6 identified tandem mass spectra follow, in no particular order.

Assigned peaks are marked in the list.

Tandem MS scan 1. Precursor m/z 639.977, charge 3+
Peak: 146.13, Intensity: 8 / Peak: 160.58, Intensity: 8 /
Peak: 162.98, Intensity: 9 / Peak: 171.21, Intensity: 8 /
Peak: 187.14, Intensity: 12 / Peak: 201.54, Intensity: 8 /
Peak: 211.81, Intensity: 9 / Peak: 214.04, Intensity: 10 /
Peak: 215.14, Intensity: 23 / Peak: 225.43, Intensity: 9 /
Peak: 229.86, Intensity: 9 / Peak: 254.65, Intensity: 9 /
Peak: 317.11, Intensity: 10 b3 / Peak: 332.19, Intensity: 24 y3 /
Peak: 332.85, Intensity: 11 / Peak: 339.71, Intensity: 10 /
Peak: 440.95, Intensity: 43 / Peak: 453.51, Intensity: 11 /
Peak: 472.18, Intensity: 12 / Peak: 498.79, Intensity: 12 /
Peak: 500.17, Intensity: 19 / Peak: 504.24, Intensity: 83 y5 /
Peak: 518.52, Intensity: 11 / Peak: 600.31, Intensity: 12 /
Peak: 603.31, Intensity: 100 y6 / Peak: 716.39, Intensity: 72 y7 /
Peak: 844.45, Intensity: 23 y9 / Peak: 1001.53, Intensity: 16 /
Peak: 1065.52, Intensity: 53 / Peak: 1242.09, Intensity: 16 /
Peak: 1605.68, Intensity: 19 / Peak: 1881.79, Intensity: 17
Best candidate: SNDTSEIVNNGAIVGDGQK [highly likely]
Calculated monoisotopic mass: 1916.9076 Da
Bond coverage: 6 of 18
Stretches of unproven order: S1-D3, T4-N10, G11-A12, G15-D16, G17-K19

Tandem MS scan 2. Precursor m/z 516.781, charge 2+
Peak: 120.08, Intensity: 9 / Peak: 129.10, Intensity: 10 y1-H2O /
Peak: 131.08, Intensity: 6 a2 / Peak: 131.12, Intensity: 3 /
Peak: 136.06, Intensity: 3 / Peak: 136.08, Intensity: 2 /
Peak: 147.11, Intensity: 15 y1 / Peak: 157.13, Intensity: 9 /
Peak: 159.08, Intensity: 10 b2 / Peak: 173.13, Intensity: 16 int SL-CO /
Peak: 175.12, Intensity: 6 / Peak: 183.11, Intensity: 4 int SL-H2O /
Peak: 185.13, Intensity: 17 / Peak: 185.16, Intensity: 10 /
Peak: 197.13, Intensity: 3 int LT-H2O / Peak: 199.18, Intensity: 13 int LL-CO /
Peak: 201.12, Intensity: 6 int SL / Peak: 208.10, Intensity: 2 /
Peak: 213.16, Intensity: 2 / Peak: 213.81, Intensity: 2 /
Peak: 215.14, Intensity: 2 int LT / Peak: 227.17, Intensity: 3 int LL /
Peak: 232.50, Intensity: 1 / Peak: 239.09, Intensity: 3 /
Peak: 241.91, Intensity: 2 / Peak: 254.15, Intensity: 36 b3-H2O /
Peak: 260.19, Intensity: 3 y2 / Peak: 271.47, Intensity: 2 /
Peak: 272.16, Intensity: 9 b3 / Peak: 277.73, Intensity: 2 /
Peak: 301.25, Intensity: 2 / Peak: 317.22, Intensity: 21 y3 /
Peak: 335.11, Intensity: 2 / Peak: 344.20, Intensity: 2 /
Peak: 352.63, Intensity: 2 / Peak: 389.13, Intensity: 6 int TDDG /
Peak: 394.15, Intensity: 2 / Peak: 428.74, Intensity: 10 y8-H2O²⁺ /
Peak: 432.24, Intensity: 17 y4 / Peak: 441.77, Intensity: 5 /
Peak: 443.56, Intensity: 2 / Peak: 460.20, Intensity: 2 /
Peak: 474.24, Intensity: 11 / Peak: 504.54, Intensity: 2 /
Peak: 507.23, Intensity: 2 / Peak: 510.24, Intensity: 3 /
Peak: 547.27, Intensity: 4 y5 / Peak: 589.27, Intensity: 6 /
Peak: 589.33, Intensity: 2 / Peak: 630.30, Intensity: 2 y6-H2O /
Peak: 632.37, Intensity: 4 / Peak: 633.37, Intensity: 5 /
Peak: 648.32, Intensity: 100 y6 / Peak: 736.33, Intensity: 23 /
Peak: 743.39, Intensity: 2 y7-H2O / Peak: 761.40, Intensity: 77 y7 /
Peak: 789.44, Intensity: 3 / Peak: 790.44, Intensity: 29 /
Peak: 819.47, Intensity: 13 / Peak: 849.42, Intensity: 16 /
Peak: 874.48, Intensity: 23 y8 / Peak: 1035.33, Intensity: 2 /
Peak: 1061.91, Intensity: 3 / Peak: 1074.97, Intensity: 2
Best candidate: ASLLTDDGIK [almost certain]
Calculated monoisotopic mass: 1031.5499 Da
Bond coverage: 8 of 9
Stretches of unproven order: A1-S2

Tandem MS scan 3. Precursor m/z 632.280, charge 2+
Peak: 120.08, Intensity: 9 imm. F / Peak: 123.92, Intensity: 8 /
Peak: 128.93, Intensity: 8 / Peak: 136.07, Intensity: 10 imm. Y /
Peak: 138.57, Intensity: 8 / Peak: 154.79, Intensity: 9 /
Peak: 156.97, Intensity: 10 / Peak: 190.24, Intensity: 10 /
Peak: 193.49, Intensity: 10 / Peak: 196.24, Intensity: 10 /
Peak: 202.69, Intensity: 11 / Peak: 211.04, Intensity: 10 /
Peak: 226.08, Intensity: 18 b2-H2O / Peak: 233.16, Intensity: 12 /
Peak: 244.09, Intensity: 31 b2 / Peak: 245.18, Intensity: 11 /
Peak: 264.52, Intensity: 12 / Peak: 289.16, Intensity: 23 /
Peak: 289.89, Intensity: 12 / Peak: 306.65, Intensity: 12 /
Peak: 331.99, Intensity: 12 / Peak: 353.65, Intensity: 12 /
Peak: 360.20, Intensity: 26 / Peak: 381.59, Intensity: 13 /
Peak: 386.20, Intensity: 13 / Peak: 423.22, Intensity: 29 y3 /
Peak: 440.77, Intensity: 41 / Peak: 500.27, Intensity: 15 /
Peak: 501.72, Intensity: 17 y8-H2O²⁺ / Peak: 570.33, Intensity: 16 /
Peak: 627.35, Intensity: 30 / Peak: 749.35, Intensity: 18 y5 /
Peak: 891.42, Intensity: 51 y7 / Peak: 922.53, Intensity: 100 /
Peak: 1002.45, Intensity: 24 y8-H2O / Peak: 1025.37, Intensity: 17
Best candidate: NEEAAYYFEK [highly likely]
Calculated monoisotopic mass: 1262.5455 Da
Bond coverage: 4 of 9
Stretches of unproven order: N1-E2, F8-K10

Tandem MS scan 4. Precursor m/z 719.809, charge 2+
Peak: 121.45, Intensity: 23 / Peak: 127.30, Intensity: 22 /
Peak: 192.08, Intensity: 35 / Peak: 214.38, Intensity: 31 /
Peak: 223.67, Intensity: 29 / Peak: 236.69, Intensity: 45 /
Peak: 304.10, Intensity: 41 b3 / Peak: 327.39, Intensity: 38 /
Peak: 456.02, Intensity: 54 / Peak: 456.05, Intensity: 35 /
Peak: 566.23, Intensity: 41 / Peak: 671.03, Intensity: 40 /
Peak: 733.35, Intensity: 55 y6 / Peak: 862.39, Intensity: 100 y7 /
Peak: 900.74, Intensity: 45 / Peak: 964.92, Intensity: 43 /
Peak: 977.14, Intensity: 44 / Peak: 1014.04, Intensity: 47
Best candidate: MGDSSVEVTDENR [highly likely]
Calculated monoisotopic mass: 1437.6042 Da
Bond coverage: 3 of 12
Stretches of unproven order: M1-D3, S4-V6, V8-R13

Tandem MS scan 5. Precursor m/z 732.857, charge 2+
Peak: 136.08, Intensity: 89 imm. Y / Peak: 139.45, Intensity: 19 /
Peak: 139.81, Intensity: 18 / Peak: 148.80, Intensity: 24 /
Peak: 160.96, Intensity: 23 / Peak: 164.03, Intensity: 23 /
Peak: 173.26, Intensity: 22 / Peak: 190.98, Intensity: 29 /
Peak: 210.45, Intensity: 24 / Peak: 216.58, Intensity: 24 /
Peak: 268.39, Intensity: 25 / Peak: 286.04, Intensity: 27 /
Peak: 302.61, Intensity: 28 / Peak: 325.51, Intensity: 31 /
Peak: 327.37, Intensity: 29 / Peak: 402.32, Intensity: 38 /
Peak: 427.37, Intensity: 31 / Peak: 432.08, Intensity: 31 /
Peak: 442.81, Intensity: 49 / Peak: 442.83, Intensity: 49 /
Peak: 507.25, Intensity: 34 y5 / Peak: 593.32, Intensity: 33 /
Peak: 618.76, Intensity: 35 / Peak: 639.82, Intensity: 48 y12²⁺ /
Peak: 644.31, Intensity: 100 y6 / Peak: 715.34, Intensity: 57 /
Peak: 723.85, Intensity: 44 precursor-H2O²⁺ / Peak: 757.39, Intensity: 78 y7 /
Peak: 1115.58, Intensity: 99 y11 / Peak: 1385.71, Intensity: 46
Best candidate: DAYGSTLLHSASSR [highly likely]
Calculated monoisotopic mass: 1463.7005 Da
Bond coverage: 5 of 13
Stretches of unproven order: D1-A2, G4-L7, S10-R14

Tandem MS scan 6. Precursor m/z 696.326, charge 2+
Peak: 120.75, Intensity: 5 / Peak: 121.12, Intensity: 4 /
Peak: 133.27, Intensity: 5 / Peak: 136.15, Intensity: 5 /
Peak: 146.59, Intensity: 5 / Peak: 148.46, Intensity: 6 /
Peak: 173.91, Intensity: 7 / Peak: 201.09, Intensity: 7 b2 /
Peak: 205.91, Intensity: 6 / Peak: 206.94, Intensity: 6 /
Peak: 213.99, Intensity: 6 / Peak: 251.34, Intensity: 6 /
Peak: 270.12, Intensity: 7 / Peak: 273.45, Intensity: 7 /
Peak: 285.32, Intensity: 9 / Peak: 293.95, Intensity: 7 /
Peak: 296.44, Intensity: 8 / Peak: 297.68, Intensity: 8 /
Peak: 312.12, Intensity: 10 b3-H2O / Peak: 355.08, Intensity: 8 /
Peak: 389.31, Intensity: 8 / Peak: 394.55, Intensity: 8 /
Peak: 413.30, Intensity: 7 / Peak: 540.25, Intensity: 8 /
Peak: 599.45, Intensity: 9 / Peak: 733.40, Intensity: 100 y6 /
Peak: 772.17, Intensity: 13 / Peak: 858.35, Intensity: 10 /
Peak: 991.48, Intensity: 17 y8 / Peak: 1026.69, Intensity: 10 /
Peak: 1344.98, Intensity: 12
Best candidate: AEEAEEPQAVRY [highly likely]
Calculated monoisotopic mass: 1390.6365 Da
Bond coverage: 3 of 11
Stretches of unproven order: A1-E2, E3-A4, P7-Y12

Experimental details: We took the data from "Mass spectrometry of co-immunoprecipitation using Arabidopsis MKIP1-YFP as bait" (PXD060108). Material from Arabidopsis thaliana was analysed. Proteins were cut into peptides with trypsin. Run on Q Exactive. Where isotope peaks gave a fragment's charge, it was converted to its singly charged m/z.